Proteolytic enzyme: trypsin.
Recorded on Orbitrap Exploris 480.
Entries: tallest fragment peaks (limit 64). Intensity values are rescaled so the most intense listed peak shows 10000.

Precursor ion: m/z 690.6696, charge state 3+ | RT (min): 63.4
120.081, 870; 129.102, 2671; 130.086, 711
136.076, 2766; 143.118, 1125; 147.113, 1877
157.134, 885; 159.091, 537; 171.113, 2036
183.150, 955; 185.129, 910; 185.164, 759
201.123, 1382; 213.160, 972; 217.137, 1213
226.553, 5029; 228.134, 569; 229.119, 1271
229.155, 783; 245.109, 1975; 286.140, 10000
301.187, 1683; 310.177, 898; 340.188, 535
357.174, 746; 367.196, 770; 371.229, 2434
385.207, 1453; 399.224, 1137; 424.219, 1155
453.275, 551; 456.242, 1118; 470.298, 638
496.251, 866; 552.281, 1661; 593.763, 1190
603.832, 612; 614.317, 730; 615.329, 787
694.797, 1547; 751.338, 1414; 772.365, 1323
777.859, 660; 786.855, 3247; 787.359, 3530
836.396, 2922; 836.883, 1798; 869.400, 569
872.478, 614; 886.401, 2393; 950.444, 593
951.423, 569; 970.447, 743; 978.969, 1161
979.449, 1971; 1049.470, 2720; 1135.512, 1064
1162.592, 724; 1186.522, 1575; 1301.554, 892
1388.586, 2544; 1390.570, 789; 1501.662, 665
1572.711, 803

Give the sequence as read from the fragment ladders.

Charge 3+ and m/z 690.6696 put the neutral mass of the precursor at 2068.987 Da.

y ladder, starting at 19.018 for water plus a proton, read from the C-terminus:
y1 147.113: +128.095 = K
y2 310.177: +163.064 = Y
y3 367.196: +57.019 = G
y4 424.219: +57.023 = G
y 552.281: +128.062 = tentatively Q, or A + G, order unknown
y 772.365: +220.084 = tentatively G + Y, order unknown
y 886.401: +114.036 = N
y 1049.470: +163.069 = Y
y 1186.522: +137.052 = H
y 1301.554: +115.032 = D
y 1388.586: +87.032 = S
y 1501.662: +113.076 = L/I
y 1572.711: +71.049 = A
Subtract the last y ion from the whole peptide (MH+): 497.28 = a gap of unknown composition

b series, N-terminal end first, starting from the mass of a proton (1.007):
b2 171.113: +170.106 = tentatively A + V, or G + L/I, order unknown
b3 286.140: +115.027 = D
b4 399.224: +113.084 = L/I

The complement of y 1572.711 lies 99.07 from b 399.224: V

Partial sequence: [170.106 Da]DLVALSDHYN[220.084 Da][128.062 Da]GGYK. Leu and Ile weigh the same, so both are written L.

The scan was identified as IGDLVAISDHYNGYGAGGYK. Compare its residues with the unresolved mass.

IG accounts for the 170.106 gap (calc. 170.106).
GY accounts for the 220.084 gap (calc. 220.085).
GA accounts for the 128.062 gap (calc. 128.059).
Its calculated mass is 2068.985 Da, and the precursor gives 2068.987.

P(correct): 0.99
Annotated peaks: {"286.140": "b3", "787.359": "y15^2+i", "786.855": "y15^2", "836.396": "y16^2", "136.076": "Y immonium", "1049.470": "y10", "129.102": "y1-H2O", "1388.586": "y13", "371.229": "a4", "886.401": "y9", "171.113": "b2", "147.113": "y1", "552.281": "y6", "1186.522": "y11", "694.797": "y13^2", "385.207": "GDLV internal", "751.338": "y14^2", "201.123": "IS internal", "772.365": "y8", "229.119": "DL internal", "593.763": "y11^2", "978.969": "y19^2", "424.219": "y4", "399.224": "b4", "143.118": "a2", "213.160": "LV internal", "185.129": "AI internal", "310.177": "y2", "1301.554": "y12", "157.134": "AI-CO internal", "1572.711": "y15", "367.196": "y3", "185.164": "LV-CO internal", "970.447": "y19-NH3^2", "130.086": "y1-NH3", "1501.662": "y14", "777.859": "y15-H2O^2", "950.444": "y18^2"}